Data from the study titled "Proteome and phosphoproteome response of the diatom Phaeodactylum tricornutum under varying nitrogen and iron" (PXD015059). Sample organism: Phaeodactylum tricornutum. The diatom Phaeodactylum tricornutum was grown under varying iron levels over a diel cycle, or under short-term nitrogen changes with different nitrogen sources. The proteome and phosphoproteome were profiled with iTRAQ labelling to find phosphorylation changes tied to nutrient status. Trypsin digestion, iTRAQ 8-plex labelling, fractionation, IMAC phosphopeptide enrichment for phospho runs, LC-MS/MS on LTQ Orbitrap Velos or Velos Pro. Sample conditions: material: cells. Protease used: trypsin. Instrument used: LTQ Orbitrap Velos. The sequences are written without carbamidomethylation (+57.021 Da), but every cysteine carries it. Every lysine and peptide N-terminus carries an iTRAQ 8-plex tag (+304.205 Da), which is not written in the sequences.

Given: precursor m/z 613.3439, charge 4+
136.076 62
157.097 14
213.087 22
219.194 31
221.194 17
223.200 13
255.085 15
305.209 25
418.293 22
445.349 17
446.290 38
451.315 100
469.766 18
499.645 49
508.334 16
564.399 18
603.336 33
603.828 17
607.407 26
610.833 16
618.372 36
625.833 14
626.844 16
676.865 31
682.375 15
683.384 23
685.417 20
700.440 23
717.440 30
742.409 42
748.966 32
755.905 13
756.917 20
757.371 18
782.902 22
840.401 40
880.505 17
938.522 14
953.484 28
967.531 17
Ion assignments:
451.315	y1
136.076	immonium Y
742.409	y11++
618.372	b3
717.440	b4
305.209	whole tag
418.293	b1
685.417	y3
880.505	b5
967.531	b6
Peptide: LAEVYSPPVASVTM[+15.9949]AYK
Match probability: 90%
Theoretical neutral mass: 2449.3388 Da
Precursor mass error: +3.1 ppm
Explained intensity: 36%
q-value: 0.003
Protein: Protoporphyrinogen oxidase (PPO, B7GDU9)
Position in protein: 360-376
Taxon: Phaeodactylum tricornutum